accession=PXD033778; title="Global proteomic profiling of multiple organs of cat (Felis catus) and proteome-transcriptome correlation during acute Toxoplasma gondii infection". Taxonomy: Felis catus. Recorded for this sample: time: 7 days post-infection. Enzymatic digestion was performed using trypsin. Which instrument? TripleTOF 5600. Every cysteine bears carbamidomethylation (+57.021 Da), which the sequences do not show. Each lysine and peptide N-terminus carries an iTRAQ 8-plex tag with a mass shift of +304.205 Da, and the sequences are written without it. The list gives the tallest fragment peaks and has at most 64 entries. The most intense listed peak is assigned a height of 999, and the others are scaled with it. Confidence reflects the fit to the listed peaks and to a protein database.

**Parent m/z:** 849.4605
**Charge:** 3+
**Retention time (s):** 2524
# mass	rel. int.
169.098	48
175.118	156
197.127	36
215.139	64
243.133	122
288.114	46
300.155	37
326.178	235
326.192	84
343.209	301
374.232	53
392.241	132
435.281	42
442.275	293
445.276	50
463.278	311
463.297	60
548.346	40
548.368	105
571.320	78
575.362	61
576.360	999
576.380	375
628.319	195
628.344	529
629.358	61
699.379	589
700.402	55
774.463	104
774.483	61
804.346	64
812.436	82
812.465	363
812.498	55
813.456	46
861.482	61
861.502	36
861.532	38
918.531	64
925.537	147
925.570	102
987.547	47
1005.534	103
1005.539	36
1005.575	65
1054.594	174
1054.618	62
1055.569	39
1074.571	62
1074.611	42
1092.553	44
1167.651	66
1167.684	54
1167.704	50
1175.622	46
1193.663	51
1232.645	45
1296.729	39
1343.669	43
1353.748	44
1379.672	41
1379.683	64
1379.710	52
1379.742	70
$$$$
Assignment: SALPTSGSSTGELELLAGEVPAR
Conf.: almost certain, 99%
Mods: only the fixed ones
Share of listed intensity explained: 71%
Bonds covered: 19 of 22
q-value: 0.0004
Protein: ENTH domain-containing protein (EPN1, A0ABI7ZUU4)
Stretches of unproven order: P4-T5, S9-T10, P21-A22
Peak annotations: 169.098 (int. PA), 175.118 (y1), 197.127 (int. VP), 215.139 (int. EL-CO), 243.133 (int. EL), 300.155 (int. GEL), 326.178 (y3-NH3), 343.209 (y3), 392.241 (b1), 435.281 (a2), 442.275 (y4), 445.276 (b2-H2O), 463.278 (b2), 548.368 (a3), 571.320 (y5), 576.360 (b3), 628.344 (y6), 699.379 (y7), 774.463 (b5), 812.465 (y8), 861.502 (b6), 918.531 (b7), 925.537 (y9), 987.547 (b8-H2O), 1005.539 (b8), 1054.594 (y10), 1074.571 (b9-H2O), 1167.684 (y11), 1175.622 (b10-H2O), 1232.645 (b11-H2O), 1296.729 (y12), 1353.748 (y13), 1379.683 (b12)